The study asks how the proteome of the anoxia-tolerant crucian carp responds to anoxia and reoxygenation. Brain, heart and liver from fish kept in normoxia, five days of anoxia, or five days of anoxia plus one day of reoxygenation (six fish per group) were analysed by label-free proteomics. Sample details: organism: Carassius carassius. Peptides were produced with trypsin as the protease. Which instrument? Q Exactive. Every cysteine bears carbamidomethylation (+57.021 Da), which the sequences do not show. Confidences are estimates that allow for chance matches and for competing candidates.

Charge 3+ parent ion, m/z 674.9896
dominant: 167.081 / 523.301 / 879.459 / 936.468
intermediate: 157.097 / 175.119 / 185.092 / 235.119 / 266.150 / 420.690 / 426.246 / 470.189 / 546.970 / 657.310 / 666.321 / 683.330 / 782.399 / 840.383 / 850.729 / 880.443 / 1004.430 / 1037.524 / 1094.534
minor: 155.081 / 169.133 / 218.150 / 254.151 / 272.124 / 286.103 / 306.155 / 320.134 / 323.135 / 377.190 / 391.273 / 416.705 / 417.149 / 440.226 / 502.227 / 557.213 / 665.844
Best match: PSVPSSSESAGTGPVCPHAAK [secure]
Molecular formula: C84H135N25O31S | Calculated mass: 2021.9477 Da | Precursor mass error: -0.3 ppm | Matched intensity: 74% | Cleavages seen: 10 of 20 | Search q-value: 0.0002 | Neutral mass: 2021.947 Da
Peak assignments: y5 at 523.301, b2-H2O at 167.081, y9 at 936.468, y8 at 879.459, b3-H2O at 266.150, y6 at 683.330, b2 at 185.092, y11 at 1094.534, internal PH at 235.119, y4 at 426.246, a2 at 157.097, y7 at 782.399, b9-H2O at 840.383, y10 at 1037.524, internal PSS at 272.124, internal GP at 155.081, internal PHA at 306.155, y2 at 218.150, y8++ at 440.226, internal GPV at 254.151